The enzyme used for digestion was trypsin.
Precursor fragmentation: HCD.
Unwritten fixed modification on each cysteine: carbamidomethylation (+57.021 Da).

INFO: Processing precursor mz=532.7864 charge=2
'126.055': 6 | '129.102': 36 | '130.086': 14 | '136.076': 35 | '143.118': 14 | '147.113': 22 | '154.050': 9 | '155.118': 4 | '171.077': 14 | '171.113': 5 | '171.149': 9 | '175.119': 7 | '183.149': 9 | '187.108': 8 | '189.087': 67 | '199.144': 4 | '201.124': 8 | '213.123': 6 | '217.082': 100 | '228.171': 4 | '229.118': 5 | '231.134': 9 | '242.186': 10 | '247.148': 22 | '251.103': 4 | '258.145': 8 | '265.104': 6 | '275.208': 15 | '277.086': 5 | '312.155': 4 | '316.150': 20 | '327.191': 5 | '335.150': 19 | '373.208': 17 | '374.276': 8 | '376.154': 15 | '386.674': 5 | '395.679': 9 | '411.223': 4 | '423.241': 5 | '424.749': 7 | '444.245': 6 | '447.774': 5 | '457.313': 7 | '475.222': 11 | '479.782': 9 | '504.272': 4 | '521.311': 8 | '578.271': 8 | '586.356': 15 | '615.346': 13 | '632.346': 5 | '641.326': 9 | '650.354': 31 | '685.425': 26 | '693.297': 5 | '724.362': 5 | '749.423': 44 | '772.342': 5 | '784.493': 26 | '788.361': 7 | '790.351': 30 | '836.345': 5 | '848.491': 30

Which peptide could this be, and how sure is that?
SEVVEM(+15.99)VKK
How sure: very strong
Other possibilities: none close

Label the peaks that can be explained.
b_2 = 217.082, a_2 = 189.087, y_6 = 749.423, y_1-H2O = 129.102, y_5 = 650.354, y_7 = 848.491, y_6-CH4SO = 685.425, y_7-CH4SO = 784.493, y_1 = 147.113, b_3 = 316.150, int(VEM(+15.99)) = 376.154, y_2 = 275.208, y_5-CH4SO = 586.356, y_1-NH3 = 130.086, int(VVEM(+15.99)) = 475.222, int(VV-CO) = 171.149, y_4 = 521.311, y_3 = 374.276, int(EV-CO) = 201.124, y_7++ = 424.749, y_4-CH4SO = 457.313, int(EM(+15.99)) = 277.086, int(EV) = 229.118, y_5-H2O = 632.346, int(VK) = 228.171, int(VV) = 199.144

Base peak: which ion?
m/z 217.082 is assigned as b_2, that is, the first 2 residues (SE), charge 1+.

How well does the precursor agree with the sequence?
theoretical_mz=532.7864; error=-0.1 ppm.

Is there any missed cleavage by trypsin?
Yes: after K8 (1 in all).

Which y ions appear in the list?
y1, y2, y3, y4, y5, y6 and y7.